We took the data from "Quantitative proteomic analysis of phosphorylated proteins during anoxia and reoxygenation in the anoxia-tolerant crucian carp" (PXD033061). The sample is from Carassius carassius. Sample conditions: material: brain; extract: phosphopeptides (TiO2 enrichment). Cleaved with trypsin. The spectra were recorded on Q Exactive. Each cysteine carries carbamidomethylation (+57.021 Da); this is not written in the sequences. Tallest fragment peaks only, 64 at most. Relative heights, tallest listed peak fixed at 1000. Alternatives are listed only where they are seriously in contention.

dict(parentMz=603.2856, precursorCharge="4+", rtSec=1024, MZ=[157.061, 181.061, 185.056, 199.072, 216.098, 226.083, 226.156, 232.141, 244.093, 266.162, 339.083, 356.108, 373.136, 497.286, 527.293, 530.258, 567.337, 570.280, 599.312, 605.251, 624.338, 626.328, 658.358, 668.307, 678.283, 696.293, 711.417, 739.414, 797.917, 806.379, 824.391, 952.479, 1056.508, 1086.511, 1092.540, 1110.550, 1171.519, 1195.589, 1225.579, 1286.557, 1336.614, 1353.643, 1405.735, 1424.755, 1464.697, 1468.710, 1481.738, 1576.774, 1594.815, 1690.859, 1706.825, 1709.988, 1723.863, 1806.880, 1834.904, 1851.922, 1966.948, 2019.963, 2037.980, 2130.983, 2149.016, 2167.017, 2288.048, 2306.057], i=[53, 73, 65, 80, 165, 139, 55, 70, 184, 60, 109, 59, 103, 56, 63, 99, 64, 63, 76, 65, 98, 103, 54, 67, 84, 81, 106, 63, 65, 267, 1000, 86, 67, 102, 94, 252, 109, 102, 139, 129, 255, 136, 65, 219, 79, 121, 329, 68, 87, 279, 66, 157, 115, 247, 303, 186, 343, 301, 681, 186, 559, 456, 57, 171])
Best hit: NEEADQEIKQDGTKPEENAHK
Estimated probability: 99%
Other candidates: none
PTMs: none
Chemical formula: C98H156N30O41
Theoretical neutral mass: 2409.1044 Da
Explained intensity: 65%
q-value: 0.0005
Residues whose order the peaks leave open: N1-E2, G12-T13, P15-K21
Assigned peaks: 824.391: y7 | 952.479: y8 | 1110.550: y10 | 1225.579: y11 | 1353.643: y12 | 1481.738: y13 | 1594.815: y14 | 797.917: y14²⁺ | 1723.863: y15 | 1851.922: y16 | 1966.948: y17 | 2037.980: y18 | 2167.017: y19 | 244.093: b2 | 373.136: b3 | 266.162: y2-H2O | 806.379: y7-H2O | 1092.540: y10-H2O | 1336.614: y12-NH3 | 1464.697: y13-NH3 | 1706.825: y15-NH3 | 1834.904: y16-NH3 | 2019.963: y18-H2O | 2149.016: y19-H2O | 226.083: b2-H2O | 356.108: b3-NH3 | 216.098: a2 | 226.156: internal KP | 678.283: internal PEENAH